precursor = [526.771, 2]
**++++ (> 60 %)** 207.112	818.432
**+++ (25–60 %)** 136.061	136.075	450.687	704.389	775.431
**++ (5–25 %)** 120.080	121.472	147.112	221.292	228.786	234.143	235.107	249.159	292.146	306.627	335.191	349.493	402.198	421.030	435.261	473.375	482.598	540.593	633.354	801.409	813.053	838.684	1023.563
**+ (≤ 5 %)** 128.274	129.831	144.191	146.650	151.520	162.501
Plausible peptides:
* SFNAGQITSK	very strong
PTMs: none
Monoisotopic mass: 1051.5298 Da
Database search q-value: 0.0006
Precursor neutral mass: 1051.527 Da
Residues the ladder does not order: S1-F2, G5-I7
Annotated peaks:
Imm-F: 120.080
y1: 147.112
a2: 207.112
y2: 234.143
b2: 235.107
y3: 335.191
y6: 633.354
y7: 704.389
y8-NH3: 801.409
y8: 818.432

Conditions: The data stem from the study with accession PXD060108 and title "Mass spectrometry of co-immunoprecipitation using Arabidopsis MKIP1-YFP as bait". The sample derives from Arabidopsis thaliana. Recorded for this sample: strain: Col-0; extract: anti-YFP co-immunoprecipitate. Enzymatic digestion was performed using trypsin. MS/MS acquired on Q Exactive. Peaks come from MaxQuant's processed lists, in which most multiply charged fragments are given as 1+.